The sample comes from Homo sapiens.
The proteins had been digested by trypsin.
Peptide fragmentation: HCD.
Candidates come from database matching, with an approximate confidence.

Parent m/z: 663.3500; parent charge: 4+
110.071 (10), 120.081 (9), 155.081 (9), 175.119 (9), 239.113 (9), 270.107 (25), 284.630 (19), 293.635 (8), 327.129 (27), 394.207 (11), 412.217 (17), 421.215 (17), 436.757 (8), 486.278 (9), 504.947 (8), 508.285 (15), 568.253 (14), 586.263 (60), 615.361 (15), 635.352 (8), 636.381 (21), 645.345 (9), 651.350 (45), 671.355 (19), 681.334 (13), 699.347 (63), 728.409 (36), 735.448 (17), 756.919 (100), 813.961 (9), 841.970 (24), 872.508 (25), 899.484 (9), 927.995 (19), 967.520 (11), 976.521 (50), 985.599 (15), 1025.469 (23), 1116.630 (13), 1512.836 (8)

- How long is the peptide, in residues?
  Residue count: 24.

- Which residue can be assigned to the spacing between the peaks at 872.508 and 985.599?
  Gap 113.091: leucine or isoleucine (L/I), residue mass 113.084.

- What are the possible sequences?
  HTVTM[Oxidation]IPGDGIGPELMLHVKSVFR (very strong, 99%)

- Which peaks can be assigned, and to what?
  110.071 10 imm. H
120.081 9 imm. F
155.081 9 internal PG
175.119 9 y1
239.113 9 b2
270.107 25 internal PGD
284.630 19 b5-H2O²⁺
293.635 8 b5²⁺
327.129 27 internal PGDG
394.207 11 ?
412.217 17 ?
421.215 17 b4-H2O
436.757 8 y7²⁺
486.278 9 ?
504.947 8 y13³⁺
508.285 15 y4
568.253 14 b5-H2O
586.263 60 b5
615.361 15 y10²⁺
635.352 8 b6-CH4SO
636.381 21 y5
645.345 9 ?
651.350 45 y18³⁺
671.355 19 a6
681.334 13 b6-H2O
699.347 63 b6
728.409 36 y12²⁺
735.448 17 y6
756.919 100 y13²⁺
813.961 9 ?
841.970 24 y15²⁺
872.508 25 y7
899.484 9 y16²⁺
927.995 19 y17²⁺
967.520 11 y18-H2O²⁺
976.521 50 y18²⁺
985.599 15 y8
1025.469 23 b10
1116.630 13 y9
1512.836 8 y13

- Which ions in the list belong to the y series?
  y1, y4, y5, y6, y7, y8, y9, y10, y12, y13, y15, y16, y17 and y18.

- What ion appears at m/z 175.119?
  m/z 175.119 is identified as y1, representing the last residue (R), charge 1+.

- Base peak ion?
  mz=756.919; ion=y13²⁺; description=the last 13 residues (GPELMLHVKSVFR), charge 2+

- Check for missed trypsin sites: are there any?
  Yes: after K20 (1 in all).